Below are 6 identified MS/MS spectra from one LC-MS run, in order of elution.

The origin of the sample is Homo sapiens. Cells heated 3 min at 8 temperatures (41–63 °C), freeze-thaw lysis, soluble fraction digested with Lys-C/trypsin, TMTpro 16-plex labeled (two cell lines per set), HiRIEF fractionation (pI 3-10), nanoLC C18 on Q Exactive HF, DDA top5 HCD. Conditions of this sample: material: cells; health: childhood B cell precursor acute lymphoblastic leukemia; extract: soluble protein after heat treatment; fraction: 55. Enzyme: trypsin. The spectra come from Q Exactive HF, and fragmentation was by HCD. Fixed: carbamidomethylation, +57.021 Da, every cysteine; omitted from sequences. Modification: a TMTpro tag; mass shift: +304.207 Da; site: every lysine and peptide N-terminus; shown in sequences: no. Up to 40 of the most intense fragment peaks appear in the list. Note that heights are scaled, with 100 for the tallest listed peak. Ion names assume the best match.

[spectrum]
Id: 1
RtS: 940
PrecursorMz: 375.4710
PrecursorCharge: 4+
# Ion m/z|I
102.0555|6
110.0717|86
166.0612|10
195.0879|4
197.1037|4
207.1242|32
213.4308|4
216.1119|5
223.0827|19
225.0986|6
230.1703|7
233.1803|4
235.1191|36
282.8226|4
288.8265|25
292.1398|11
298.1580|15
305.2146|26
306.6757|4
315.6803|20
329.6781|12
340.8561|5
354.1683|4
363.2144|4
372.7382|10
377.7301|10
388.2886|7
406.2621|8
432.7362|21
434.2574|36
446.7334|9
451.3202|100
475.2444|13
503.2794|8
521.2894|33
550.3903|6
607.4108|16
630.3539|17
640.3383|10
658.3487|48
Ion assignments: 102.0555 E immonium; 110.0717 H immonium; 195.0879 internal HG; 197.1037 internal SH-28; 207.1242 internal HP-28; 225.0986 internal SH; 235.1191 internal HP; 292.1398 internal PHG; 298.1580 b5^3; 305.2146 intact tag; 329.6781 b3^2; 372.7382 y4^2; 406.2621 a1; 434.2574 b1; 446.7334 b5^2; 451.3202 y1; 475.2444 b6^2; 503.2794 b2-18; 521.2894 b2; 550.3903 y2; 607.4108 y3; 630.3539 a3; 640.3383 b3-18; 658.3487 b3
Top hit: ESHPHGVK
Confidence in the match: very high
Formula: C54[13C]14H109N15[15N]4O18; Precursor neutral mass: 1497.855 Da; Residues the ladder does not order: none

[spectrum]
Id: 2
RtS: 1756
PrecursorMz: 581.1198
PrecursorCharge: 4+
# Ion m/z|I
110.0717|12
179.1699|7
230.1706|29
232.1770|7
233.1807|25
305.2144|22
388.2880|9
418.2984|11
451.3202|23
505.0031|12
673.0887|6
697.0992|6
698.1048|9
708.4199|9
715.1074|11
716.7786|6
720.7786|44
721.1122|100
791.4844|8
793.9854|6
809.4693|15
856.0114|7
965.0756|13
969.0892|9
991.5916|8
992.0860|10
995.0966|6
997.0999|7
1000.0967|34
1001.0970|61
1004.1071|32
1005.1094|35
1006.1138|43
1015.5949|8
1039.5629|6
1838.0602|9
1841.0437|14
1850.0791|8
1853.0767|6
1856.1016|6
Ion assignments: 305.2144 intact tag; 418.2984 b1; 451.3202 y1; 505.0031 b5^3; 708.4199 y3; 809.4693 y4; 1039.5629 y6
Top hit: LKKTETQEK
Confidence in the match: high
Formula: C79[13C]28H185N17[15N]8O29; Precursor neutral mass: 2320.450 Da; Residues the ladder does not order: T4-E5, Q7-E8

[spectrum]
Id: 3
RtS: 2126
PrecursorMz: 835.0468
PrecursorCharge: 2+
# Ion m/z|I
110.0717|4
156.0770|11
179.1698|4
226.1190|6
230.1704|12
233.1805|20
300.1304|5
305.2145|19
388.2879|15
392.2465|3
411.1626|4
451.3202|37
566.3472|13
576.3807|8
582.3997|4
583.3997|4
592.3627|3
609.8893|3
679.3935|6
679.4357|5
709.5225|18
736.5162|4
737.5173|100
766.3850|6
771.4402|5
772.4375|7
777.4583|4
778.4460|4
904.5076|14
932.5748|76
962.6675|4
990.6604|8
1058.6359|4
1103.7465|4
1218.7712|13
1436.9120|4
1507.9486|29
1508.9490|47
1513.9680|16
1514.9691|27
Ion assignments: 305.2145 intact tag; 451.3202 y1; 566.3472 y2; 609.8893 b6^2; 679.4357 y3; 709.5225 a1; 737.5173 b1; 932.5748 y6; 962.6675 a4; 990.6604 b4; 1103.7465 b5; 1218.7712 b6
Top hit: KPGVIDK
Confidence in the match: high
Formula: C58[13C]21H136N12[15N]6O19; Precursor neutral mass: 1668.079 Da; Residues the ladder does not order: P2-V4

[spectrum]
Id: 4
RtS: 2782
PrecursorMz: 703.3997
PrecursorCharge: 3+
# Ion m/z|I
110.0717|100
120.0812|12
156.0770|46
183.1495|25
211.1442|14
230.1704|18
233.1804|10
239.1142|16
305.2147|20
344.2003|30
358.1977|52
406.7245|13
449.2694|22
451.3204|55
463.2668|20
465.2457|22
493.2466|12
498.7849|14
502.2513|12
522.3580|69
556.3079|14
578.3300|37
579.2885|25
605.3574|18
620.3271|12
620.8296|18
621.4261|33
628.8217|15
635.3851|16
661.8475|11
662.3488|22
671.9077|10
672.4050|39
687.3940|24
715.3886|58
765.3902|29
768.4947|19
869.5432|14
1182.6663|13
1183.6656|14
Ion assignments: 110.0717 H immonium; 120.0812 F immonium; 183.1495 internal PL-28; 211.1442 internal PL; 305.2147 intact tag; 358.1977 b3^2; 406.7245 b4^2; 451.3204 y1; 463.2668 b5^2; 465.2457 b1; 498.7849 b6^2; 522.3580 y2; 578.3300 b2; 620.3271 b8^2; 620.8296 b8^2 iso1; 621.4261 y3; 661.8475 b9-18^2; 687.3940 a3; 715.3886 b3; 768.4947 y4; 869.5432 y5; 1183.6656 y8
Top hit: CLHPLANETFVAK
Confidence in the match: very high
Formula: C83[13C]14H156N20[15N]4O25S; Precursor neutral mass: 2107.177 Da; Residues the ladder does not order: N7-E8

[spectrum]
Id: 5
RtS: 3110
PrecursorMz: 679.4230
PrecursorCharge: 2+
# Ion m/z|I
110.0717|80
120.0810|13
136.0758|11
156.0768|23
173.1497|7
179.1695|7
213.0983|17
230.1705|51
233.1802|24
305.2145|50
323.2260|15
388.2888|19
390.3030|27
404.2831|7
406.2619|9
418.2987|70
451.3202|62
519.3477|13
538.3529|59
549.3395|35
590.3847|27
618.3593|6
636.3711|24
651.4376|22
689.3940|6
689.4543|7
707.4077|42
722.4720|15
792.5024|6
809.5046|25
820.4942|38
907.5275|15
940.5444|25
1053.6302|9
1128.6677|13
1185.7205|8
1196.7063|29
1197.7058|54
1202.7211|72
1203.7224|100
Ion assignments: 305.2145 intact tag; 390.3030 a1; 418.2987 b1; 451.3202 y1; 538.3529 y2; 549.3395 b2; 618.3593 b3-18; 636.3711 b3; 651.4376 y3; 689.3940 b4-18; 707.4077 b4; 722.4720 y4; 792.5024 a5; 809.5046 y5; 820.4942 b5; 907.5275 b6; 940.5444 y6
Top hit: LMSAISK
Confidence in the match: very high
Formula: C48[13C]14H110N10[15N]4O16S; Precursor neutral mass: 1356.831 Da; Residues the ladder does not order: none

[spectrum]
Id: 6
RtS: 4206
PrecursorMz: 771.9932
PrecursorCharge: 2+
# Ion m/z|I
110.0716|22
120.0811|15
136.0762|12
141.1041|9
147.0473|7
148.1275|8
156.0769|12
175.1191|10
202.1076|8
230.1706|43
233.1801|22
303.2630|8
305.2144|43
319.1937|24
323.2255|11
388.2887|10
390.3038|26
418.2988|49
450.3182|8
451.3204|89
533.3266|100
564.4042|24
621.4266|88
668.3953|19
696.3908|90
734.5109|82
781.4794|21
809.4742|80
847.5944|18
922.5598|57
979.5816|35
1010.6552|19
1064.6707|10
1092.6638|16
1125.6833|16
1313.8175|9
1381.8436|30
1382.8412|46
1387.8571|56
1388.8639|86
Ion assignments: 136.0762 Y immonium; 305.2144 intact tag; 390.3038 a1; 418.2988 b1; 451.3204 y1; 533.3266 b2; 564.4042 y2; 621.4266 y3; 668.3953 a3; 696.3908 b3; 734.5109 y4; 781.4794 a4; 809.4742 b4; 847.5944 y5; 922.5598 b5; 979.5816 b6; 1010.6552 y6; 1064.6707 a7; 1092.6638 b7; 1125.6833 y7
Top hit: LDYILGLK
Confidence in the match: very high
Formula: C61[13C]14H125N11[15N]4O18; Precursor neutral mass: 1541.972 Da; Residues the ladder does not order: none